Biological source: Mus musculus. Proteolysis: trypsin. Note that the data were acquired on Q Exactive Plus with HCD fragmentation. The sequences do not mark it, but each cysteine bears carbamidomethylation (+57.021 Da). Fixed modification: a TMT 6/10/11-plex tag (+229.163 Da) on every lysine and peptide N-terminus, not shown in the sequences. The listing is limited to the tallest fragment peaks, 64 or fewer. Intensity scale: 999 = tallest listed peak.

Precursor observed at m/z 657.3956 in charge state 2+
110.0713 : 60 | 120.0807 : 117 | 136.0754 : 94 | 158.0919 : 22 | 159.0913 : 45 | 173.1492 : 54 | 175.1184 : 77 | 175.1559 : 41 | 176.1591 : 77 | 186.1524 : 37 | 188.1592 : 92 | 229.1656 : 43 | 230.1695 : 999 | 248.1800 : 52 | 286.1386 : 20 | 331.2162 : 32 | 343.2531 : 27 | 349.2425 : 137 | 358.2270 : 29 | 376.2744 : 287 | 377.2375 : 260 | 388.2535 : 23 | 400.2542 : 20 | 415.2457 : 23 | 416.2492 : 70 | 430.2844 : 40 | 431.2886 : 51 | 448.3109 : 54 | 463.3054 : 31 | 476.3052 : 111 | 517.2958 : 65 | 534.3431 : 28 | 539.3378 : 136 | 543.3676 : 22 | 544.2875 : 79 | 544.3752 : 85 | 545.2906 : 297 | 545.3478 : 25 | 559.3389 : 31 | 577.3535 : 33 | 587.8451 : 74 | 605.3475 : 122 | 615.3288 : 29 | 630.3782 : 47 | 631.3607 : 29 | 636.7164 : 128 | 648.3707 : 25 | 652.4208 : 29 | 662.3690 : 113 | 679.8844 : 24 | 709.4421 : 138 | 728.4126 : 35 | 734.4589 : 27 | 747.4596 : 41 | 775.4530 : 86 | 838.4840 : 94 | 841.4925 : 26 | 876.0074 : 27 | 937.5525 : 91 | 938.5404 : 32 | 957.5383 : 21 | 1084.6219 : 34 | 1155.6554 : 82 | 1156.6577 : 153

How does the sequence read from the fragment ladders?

Since the precursor at m/z 657.3956 has charge 2+, its neutral mass is 1312.777 Da.

y ions in order from the C-terminus, measured from water plus a proton (19.018):
y1 376.2744: +357.2566 = K(+229.16)
y2 539.3378: +163.0634 = Y
y3 652.4208: +113.0830 = L/I
y4 709.4421: +57.0213 = G
y5 838.4840: +129.0419 = E
y6 937.5525: +99.0685 = V
The last y ion falls 376.23 short of MH+, which corresponds to F with the terminal +229.16

Start at 1.007 (a proton) and follow the b series from the N-terminus:
b1 377.2375: +376.2302 = F with the terminal +229.16
b2 476.3052: +99.0677 = V
b3 605.3475: +129.0423 = E
b4 662.3690: +57.0215 = G
b5 775.4530: +113.0840 = L/I
MH+ minus water minus the last b ion: 520.32 = a gap consistent with K(+229.16) + Y

The peptide assignment is FVEGLYK, for which the calculated mass is 1312.780 Da. The masses do not tell L from I, so that choice is not read from the ladders.

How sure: 99%
What each peak is:
230.1695: whole tag
376.2744: y1
377.2375: b1
709.4421: y4
349.2425: a1
539.3378: y2
605.3475: b3
120.0807: imm(F)
662.3690: b4
476.3052: b2
838.4840: y5
136.0754: imm(Y)
937.5525: y6
775.4530: b5
448.3109: a2
747.4596: a5
577.3535: a3
652.4208: y3
286.1386: int(VEG)